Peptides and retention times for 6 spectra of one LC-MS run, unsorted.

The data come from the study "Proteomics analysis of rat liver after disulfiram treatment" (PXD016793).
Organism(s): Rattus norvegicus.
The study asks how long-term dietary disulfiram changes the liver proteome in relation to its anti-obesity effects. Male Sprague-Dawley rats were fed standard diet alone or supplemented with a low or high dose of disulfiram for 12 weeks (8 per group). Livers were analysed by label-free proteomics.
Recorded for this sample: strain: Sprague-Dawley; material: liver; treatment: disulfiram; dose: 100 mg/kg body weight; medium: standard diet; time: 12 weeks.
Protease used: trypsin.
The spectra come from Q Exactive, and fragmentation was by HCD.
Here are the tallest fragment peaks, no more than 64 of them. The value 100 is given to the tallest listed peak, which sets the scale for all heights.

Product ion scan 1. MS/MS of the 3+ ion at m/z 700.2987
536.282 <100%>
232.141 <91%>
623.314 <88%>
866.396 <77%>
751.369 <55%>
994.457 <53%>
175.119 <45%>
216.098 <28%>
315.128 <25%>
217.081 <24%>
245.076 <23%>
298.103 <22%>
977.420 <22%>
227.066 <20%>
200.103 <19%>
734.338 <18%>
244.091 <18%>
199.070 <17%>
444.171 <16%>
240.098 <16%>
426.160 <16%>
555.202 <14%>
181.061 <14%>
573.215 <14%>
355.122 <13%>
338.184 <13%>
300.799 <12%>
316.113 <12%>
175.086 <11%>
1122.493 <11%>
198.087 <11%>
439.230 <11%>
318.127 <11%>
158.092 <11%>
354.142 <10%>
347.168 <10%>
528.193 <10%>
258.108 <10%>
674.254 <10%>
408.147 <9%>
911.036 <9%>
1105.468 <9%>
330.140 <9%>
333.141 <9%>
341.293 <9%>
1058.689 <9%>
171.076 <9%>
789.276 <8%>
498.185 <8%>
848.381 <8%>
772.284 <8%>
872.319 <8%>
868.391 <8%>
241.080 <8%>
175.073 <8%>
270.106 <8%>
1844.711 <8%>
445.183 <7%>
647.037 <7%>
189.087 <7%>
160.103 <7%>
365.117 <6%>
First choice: EDAQETDTSQQDQSPTYR
Confidence in the match: secure, 99%
Marked peaks: 158.092 -> y1-NH3; 171.076 -> int(TS-H2O); 175.119 -> y1; 189.087 -> int(TS); 198.087 -> int(SQ-H2O); 200.103 -> int(AQ); 216.098 -> int(SQ); 217.081 -> a2; 227.066 -> b2-H2O; 240.098 -> int(QE-H2O); 244.091 -> int(QD); 245.076 -> b2; 258.108 -> int(QE); 298.103 -> b3-H2O; 315.128 -> int(DAQ); 316.113 -> b3; 318.127 -> int(TDT); 338.184 -> y2; 426.160 -> b4-H2O; 439.230 -> y3; 444.171 -> b4; 536.282 -> y4; 555.202 -> b5-H2O; 573.215 -> b5; 623.314 -> y5; 674.254 -> b6; 734.338 -> y6-NH3; 751.369 -> y6; 789.276 -> b7; 848.381 -> y7-H2O; 866.396 -> y7; 872.319 -> b8-H2O; 977.420 -> y8-NH3; 994.457 -> y8
Recorded at 37.8 min

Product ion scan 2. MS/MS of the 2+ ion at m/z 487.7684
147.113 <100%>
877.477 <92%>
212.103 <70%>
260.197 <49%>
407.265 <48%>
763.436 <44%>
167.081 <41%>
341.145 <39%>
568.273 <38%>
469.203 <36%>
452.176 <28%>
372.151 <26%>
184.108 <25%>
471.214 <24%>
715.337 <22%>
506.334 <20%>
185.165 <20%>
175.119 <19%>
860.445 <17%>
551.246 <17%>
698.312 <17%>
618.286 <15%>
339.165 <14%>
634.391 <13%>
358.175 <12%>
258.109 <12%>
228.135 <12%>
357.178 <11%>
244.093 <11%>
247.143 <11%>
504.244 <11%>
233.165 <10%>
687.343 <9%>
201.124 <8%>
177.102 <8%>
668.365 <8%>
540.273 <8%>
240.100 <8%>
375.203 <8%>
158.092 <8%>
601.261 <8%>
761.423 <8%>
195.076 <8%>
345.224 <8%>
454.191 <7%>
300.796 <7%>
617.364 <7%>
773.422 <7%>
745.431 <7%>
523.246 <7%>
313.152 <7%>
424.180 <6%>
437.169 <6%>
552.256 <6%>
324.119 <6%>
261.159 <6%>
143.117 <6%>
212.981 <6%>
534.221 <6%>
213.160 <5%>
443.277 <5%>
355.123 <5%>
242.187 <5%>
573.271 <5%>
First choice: PNEQVFIK
Confidence in the match: secure, 99%
Marked peaks: 147.113 -> y1; 184.108 -> a2; 195.076 -> b2-NH3; 212.103 -> b2; 228.135 -> int(QV); 233.165 -> int(FI-CO); 240.100 -> int(EQ-H2O); 242.187 -> y2-H2O; 244.093 -> int(NE); 247.143 -> int(VF); 258.109 -> int(EQ); 260.197 -> y2; 261.159 -> int(FI); 313.152 -> a3; 324.119 -> b3-NH3; 339.165 -> int(EQV-H2O); 341.145 -> b3; 357.178 -> int(EQV); 372.151 -> int(NEQ); 375.203 -> int(QVF); 407.265 -> y3; 452.176 -> b4-NH3; 469.203 -> b4; 504.244 -> int(EQVF); 506.334 -> y4; 540.273 -> a5; 551.246 -> b5-NH3; 568.273 -> b5; 617.364 -> y5-NH3; 634.391 -> y5; 687.343 -> a6; 698.312 -> b6-NH3; 715.337 -> b6; 745.431 -> y6-H2O; 763.436 -> y6; 860.445 -> y7-NH3; 877.477 -> y7
Recorded at 111.0 min

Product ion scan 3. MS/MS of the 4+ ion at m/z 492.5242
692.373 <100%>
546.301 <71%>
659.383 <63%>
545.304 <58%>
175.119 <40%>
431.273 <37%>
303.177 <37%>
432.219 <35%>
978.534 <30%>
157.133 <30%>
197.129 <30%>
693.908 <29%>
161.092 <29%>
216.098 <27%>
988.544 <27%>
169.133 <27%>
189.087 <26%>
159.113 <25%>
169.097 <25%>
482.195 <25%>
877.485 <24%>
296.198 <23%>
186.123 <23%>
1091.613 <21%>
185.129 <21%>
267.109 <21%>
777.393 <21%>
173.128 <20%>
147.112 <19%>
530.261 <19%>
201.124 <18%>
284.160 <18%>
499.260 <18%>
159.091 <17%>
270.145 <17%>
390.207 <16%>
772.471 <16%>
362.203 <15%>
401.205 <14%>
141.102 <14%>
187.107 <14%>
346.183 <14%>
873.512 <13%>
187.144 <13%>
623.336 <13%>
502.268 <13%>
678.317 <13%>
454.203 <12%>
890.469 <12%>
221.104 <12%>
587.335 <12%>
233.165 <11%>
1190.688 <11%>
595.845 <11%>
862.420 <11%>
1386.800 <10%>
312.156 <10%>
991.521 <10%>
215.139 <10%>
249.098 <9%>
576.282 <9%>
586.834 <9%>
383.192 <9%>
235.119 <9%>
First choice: VSQEHPVVLTK(cam)FIEGAR
Confidence in the match: probable, 90%
Marked peaks: 159.113 -> a2; 169.097 -> b2-H2O; 175.119 -> y1; 187.107 -> b2; 296.198 -> int(PVV); 303.177 -> y3; 432.219 -> y4; 482.195 -> int(SQEH); 545.304 -> y5; 586.834 -> y10-H2O++; 587.335 -> y10-NH3++; 595.845 -> y10++; 623.336 -> y16+++; 678.317 -> b6; 692.373 -> y6; 693.908 -> y12++; 777.393 -> b7; 877.485 -> y7; 978.534 -> y8; 1091.613 -> y9; 1190.688 -> y10; 1386.800 -> y12
Recorded at 90.7 min

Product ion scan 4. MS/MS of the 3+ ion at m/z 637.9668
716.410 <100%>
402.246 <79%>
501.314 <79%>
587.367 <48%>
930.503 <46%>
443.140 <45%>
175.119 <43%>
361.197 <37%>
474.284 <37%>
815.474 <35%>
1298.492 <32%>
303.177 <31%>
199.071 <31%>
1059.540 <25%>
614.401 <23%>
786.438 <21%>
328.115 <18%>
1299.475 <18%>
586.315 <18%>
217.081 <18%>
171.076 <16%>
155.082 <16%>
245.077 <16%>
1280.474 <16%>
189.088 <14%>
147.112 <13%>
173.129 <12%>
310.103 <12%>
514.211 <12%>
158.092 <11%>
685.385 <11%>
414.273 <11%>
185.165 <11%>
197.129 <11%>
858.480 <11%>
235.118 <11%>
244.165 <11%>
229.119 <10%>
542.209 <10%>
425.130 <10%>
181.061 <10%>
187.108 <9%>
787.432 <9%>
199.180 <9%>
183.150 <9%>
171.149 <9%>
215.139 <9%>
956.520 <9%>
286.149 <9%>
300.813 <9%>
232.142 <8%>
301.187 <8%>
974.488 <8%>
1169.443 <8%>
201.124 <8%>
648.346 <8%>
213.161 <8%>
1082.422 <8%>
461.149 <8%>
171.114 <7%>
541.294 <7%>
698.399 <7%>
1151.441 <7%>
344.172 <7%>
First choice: N(deam)SYPHFYDGSEIVVAGR
Confidence in the match: secure, 98%
Marked peaks: 158.092 -> y1-NH3; 175.119 -> y1; 232.142 -> y2; 286.149 -> y3-NH3; 303.177 -> y3; 402.246 -> y4; 501.314 -> y5; 614.401 -> y6; 1082.422 -> b9; 1151.441 -> b10-H2O; 1169.443 -> b10; 1280.474 -> b11-H2O; 1298.492 -> b11
Recorded at 104.0 min

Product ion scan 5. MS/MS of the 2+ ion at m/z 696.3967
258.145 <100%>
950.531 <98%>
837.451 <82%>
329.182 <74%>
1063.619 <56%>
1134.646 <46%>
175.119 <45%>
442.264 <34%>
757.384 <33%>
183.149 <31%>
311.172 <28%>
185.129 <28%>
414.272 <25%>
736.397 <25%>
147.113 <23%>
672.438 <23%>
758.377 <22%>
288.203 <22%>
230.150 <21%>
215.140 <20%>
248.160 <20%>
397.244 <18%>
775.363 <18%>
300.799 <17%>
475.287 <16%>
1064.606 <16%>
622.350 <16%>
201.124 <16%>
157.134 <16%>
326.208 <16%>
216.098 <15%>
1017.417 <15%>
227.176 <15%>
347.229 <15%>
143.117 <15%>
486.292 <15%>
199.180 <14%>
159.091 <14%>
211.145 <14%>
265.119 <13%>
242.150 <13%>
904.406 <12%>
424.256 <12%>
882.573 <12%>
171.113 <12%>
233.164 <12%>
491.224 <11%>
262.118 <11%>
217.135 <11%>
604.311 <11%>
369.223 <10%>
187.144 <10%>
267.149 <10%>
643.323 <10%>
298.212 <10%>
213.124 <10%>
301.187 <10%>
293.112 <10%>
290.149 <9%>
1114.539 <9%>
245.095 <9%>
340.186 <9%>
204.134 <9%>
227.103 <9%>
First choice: SGIALLTNFQVTK
Confidence in the match: secure, 99%
Marked peaks: 143.117 -> int(GI-CO); 147.113 -> y1; 157.134 -> int(IA-CO); 171.113 -> int(GI); 185.129 -> int(IA); 187.144 -> int(LT-CO); 199.180 -> int(LL-CO); 201.124 -> int(VT); 215.140 -> int(LT); 216.098 -> int(TN); 227.176 -> int(LL); 230.150 -> a3; 242.150 -> int(GIA); 248.160 -> y2; 258.145 -> b3; 262.118 -> int(NF); 298.212 -> int(IAL); 301.187 -> a4; 311.172 -> b4-H2O; 329.182 -> b4; 347.229 -> y3; 414.272 -> a5; 424.256 -> b5-H2O; 442.264 -> b5; 475.287 -> y4; 491.224 -> int(TNFQ); 622.350 -> y5; 736.397 -> y6; 837.451 -> y7; 950.531 -> y8; 1063.619 -> y9; 1134.646 -> y10
Recorded at 122.9 min

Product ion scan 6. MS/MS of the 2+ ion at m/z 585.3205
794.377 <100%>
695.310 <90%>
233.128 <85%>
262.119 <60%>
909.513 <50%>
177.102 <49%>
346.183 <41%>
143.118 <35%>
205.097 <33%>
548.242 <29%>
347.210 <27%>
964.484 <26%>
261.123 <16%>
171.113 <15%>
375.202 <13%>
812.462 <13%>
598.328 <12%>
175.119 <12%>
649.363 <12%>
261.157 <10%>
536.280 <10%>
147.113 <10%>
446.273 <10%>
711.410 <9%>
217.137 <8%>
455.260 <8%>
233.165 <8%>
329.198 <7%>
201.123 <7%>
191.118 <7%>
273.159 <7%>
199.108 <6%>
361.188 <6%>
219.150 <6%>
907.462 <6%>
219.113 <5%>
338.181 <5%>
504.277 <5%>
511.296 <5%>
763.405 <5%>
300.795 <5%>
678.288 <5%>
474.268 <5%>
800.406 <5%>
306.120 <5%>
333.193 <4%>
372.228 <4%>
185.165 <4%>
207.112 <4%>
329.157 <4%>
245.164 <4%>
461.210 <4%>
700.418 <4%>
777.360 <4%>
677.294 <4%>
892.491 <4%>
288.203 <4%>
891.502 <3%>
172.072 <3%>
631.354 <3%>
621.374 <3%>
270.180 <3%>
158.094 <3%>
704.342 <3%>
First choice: PYPTISHINK
Confidence in the match: secure, 99%
Marked peaks: 147.113 -> y1; 233.128 -> a2; 261.123 -> b2; 261.157 -> y2; 338.181 -> int(ISH); 347.210 -> y6-H2O++; 455.260 -> y8++; 511.296 -> y4; 536.280 -> int(PTISH); 598.328 -> y5; 649.363 -> int(PTISHI); 711.410 -> y6; 812.462 -> y7; 891.502 -> y8-H2O; 892.491 -> y8-NH3; 909.513 -> y8
Recorded at 97.8 min